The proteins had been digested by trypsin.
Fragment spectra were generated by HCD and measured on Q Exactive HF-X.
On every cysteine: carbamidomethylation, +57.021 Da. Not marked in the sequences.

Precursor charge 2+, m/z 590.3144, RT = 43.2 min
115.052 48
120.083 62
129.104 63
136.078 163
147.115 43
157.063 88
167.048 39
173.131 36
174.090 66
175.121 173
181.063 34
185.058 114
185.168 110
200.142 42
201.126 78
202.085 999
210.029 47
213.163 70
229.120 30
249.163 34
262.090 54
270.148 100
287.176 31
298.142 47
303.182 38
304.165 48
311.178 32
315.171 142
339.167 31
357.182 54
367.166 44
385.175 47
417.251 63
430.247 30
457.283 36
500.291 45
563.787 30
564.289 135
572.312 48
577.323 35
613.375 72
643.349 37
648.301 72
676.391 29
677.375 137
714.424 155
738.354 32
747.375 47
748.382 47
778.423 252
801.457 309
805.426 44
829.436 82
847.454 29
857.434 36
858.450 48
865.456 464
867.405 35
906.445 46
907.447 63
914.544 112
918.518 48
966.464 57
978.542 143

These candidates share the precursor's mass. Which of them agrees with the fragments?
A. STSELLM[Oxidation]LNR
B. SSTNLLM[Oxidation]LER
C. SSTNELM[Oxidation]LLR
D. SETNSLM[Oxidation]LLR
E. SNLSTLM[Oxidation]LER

SNLSTLM[Oxidation]LER, labeled E.

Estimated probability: 99%
Explained peaks:
202.085	b(2)
865.456	y(7)
801.457	y(7)-CH4SO
778.423	y(6)
175.121	y(1)
714.424	y(6)-CH4SO
978.542	y(8)
315.171	b(3)
677.375	y(5)
564.289	y(4)
185.058	b(2)-NH3
914.544	y(8)-CH4SO
201.126	int. LS
613.375	y(5)-CH4SO
174.090	a(2)
417.251	y(3)
304.165	y(2)
858.450	b(8)-H2O
385.175	b(4)-NH3
298.142	b(3)-NH3
500.291	y(4)-CH4SO
173.131	int. LS-CO
287.176	a(3)
847.454	y(7)-H2O